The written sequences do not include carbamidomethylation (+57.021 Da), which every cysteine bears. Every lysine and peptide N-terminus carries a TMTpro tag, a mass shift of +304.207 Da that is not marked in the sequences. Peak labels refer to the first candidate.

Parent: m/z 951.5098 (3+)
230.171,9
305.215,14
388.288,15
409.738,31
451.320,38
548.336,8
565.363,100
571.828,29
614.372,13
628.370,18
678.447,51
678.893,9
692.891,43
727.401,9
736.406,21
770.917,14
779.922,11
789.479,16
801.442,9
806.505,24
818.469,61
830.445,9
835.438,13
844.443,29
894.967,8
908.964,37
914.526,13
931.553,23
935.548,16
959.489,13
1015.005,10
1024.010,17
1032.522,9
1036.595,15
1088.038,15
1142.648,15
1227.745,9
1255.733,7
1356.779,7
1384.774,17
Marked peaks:
- intact tag, 305.22
- b4^2+, 409.74
- y1, 451.32
- y2-17, 548.34
- y2, 565.36
- b7^2+, 571.83
- b8^2+, 628.37
- y3, 678.45
- b9^2+, 692.89
- b10-18^2+, 727.40
- b10^2+, 736.41
- b11-18^2+, 770.92
- b11^2+, 779.92
- y4-17, 789.48
- b4-17, 801.44
- y4, 806.51
- b4, 818.47
- b12-18^2+, 835.44
- b12^2+, 844.44
- b13^2+, 908.96
- b5-17, 914.53
- b5, 931.55
- y5, 935.55
- b14^2+, 959.49
- b15-18^2+, 1015.01
- b15^2+, 1024.01
- y6, 1036.60
- b16^2+, 1088.04
- b7, 1142.65
- a8, 1227.75
- b8, 1255.73
- a9, 1356.78
- b9, 1384.77
Proposed peptides:
#1 IREDLPNLESSEETEQINK (99%)
PTMs: only the fixed ones
Calculated mass: 2851.5060 Da
Precursor mass error: +0.5 ppm
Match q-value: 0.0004
Neutral mass: 2851.508 Da
Order taken from the database: I1-D4, P6-N7

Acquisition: The sample derives from Homo sapiens. The sample: material: cells. Enzymatic digestion was performed using trypsin. Fragmentation: HCD.